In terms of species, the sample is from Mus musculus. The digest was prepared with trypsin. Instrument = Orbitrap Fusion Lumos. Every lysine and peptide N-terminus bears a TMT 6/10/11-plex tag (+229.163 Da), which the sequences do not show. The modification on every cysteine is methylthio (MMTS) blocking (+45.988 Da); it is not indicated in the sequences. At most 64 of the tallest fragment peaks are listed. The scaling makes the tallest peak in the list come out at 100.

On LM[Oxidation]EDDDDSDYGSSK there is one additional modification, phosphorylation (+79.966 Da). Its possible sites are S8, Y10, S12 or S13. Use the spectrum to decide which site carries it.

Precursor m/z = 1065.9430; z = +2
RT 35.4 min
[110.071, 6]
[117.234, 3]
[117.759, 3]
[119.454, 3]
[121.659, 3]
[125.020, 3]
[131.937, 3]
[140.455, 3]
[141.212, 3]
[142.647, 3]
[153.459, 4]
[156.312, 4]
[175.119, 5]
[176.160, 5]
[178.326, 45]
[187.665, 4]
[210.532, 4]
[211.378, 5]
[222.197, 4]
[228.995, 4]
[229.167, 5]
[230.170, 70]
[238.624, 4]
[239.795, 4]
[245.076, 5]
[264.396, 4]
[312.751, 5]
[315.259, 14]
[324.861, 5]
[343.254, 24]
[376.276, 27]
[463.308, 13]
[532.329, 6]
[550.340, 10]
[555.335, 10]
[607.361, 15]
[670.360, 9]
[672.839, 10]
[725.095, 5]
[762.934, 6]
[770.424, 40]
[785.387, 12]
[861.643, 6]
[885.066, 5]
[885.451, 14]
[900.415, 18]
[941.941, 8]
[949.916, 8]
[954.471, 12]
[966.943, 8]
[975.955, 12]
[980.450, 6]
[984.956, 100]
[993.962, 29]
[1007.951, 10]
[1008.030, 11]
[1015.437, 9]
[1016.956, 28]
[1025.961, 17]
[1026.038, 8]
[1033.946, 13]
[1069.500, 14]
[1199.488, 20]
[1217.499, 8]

y5 at 770.424 and y6 at 885.451 can be explained by S8 but not by Y10. The ion evidence from y4 at 607.361, y5 at 770.424 and y6 at 885.451 matches a modified S8 and not a modification on S12. When tested against y4 at 607.361, y5 at 770.424 and y6 at 885.451, the placement at S8 holds and the placement at S13 does not. S8 carries the modification: LM[Oxidation]EDDDDS[Phospho]DYGSSK.

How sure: very strong
Peaks accounted for: 230.170 (cleaved tag) | 770.424 (y5) | 1016.956 (p-H3PO4^2+) | 376.276 (y1) | 343.254 (b1) | 900.415 (b6-CH4SO) | 607.361 (y4) | 315.259 (a1) | 885.451 (y6) | 1069.500 (y8-H3PO4) | 1033.946 (p-CH4SO^2+) | 463.308 (y2) | 954.471 (y7-H3PO4) | 785.387 (b5-CH4SO) | 555.335 (b3-CH4SO) | 550.340 (y3) | 1015.437 (b7-CH4SO) | 670.360 (b4-CH4SO) | 532.329 (y3-H2O)